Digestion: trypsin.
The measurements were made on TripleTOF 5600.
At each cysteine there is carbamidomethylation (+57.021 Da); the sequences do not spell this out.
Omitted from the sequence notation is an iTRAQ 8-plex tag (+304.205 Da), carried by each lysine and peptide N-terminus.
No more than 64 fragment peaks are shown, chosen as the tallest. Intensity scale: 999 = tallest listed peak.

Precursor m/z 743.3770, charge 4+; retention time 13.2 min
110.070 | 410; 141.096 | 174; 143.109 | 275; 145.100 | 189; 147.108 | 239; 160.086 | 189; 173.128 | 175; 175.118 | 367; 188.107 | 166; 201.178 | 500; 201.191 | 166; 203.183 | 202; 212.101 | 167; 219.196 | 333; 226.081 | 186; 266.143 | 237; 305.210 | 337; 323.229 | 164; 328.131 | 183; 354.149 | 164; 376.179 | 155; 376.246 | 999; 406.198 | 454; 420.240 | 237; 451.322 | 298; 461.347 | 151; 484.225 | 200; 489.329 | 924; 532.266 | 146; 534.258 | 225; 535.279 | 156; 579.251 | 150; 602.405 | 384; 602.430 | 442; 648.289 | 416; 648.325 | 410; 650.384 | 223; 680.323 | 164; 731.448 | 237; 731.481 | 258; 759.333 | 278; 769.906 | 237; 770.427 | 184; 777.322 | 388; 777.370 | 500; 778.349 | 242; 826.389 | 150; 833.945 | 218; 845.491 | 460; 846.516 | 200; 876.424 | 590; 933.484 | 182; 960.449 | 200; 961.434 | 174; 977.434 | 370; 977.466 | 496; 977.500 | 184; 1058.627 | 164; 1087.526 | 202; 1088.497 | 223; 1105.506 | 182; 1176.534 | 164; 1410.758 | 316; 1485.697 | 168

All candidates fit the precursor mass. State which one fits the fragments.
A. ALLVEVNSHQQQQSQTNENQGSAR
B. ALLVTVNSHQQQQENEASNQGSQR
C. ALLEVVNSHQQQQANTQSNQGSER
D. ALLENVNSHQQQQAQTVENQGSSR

Candidate D.

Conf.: 0.99
Ion assignments: imm(H) at 110.070, y1 at 175.118, whole tag at 305.210, b1 at 376.246, y4 at 406.198, a2 at 461.347, b2 at 489.329, y5 at 534.258, b3 at 602.430, y6 at 648.289, b4 at 731.448, y7-H2O at 759.333, b11²⁺ at 769.906, b12²⁺ at 833.945, b5 at 845.491, y8 at 876.424, b14²⁺ at 933.484, y9-NH3 at 960.449, y9 at 977.466, b7 at 1058.627, y10-H2O at 1087.526, y10-NH3 at 1088.497, y10 at 1105.506, y21-NH3²⁺ at 1176.534, b10 at 1410.758